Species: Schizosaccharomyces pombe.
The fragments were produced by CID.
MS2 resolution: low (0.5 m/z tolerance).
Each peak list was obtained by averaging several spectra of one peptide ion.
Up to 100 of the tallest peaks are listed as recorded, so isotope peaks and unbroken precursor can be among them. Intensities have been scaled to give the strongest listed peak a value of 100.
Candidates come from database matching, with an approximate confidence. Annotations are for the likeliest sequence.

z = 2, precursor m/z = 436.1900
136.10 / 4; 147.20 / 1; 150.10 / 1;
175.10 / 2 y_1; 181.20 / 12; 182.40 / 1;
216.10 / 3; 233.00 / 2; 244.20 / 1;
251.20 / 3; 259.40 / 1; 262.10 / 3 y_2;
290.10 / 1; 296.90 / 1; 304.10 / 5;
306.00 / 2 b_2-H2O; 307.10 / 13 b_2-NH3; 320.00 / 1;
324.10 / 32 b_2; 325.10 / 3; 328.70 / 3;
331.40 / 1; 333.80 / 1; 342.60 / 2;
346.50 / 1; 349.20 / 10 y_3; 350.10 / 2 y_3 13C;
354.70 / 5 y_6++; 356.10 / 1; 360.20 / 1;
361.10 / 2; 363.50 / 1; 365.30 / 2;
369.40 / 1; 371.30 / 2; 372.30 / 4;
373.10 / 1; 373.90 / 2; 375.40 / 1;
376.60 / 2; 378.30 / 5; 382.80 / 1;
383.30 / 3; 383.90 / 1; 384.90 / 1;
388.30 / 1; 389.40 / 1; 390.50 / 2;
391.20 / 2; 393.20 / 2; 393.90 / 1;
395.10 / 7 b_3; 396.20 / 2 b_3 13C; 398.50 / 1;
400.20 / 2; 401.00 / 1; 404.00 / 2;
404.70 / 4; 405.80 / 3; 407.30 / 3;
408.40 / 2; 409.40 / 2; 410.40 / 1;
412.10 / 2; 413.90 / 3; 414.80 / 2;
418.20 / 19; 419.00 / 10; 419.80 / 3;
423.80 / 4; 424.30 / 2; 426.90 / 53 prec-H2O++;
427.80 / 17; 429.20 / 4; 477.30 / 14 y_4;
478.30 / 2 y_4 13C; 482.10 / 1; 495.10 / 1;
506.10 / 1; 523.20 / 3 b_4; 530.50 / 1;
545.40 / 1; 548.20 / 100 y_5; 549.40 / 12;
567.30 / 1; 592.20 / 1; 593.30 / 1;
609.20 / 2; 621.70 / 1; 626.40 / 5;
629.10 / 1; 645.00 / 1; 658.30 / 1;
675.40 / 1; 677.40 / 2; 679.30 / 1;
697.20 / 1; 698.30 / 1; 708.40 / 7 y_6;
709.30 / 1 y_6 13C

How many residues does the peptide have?
Residues: 7.

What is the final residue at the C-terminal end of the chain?
R, that is, arginine.

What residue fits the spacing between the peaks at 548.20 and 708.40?
Between the peaks lies a gap of 160.20, matching cysteine (C) with carbamidomethylation, for which the residue mass is 160.03.

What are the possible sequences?
YC(cam)AQSSR [0.99]

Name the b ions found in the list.
b2, b3 and b4.

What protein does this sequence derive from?
Biotin synthase (bio2, O59778), residues 75 to 81.

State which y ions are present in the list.
y1, y2, y3, y4, y5 and y6.